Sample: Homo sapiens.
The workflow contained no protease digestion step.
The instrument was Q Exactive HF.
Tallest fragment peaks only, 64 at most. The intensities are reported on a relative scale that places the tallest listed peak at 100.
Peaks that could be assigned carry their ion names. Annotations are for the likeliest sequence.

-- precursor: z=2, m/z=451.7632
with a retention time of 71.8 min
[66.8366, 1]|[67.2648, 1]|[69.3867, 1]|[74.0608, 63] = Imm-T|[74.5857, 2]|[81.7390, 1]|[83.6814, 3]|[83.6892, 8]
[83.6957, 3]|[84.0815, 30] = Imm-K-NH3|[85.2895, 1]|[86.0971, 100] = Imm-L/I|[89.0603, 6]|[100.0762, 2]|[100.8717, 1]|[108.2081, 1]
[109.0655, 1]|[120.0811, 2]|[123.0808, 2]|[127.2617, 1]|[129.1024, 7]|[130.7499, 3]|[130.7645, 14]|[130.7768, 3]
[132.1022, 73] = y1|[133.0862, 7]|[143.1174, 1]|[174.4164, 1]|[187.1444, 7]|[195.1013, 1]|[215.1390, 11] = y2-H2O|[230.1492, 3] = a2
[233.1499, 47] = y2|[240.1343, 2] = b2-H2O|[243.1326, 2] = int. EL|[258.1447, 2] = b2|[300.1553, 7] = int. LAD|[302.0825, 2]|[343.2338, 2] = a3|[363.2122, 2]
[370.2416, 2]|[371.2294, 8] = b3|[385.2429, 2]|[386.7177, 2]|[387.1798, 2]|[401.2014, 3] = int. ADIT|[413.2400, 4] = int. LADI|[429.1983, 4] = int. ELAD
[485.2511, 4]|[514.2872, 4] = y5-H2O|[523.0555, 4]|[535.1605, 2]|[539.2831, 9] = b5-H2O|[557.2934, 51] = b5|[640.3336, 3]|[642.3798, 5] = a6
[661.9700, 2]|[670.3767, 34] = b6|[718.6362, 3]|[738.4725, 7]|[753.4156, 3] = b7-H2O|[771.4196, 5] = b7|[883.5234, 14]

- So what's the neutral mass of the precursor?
  901.512 Da, calculated as (m/z − 1.00728) × 2.

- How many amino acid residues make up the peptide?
  Residue count: 8.

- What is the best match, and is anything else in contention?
  1. KELADITL: 0.99

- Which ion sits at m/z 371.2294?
  The m/z 371.2294 peak is b3, meaning the first 3 residues (KEL), charge 1+.

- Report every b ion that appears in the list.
  b2, b3, b5, b6 and b7.

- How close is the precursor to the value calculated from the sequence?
  Using the theoretical m/z of 451.7633, one obtains an error of -0.2 ppm.

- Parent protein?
  Ubiquitin-conjugating enzyme E2 E1 (UBE2E1, P51965), residues 54 to 61.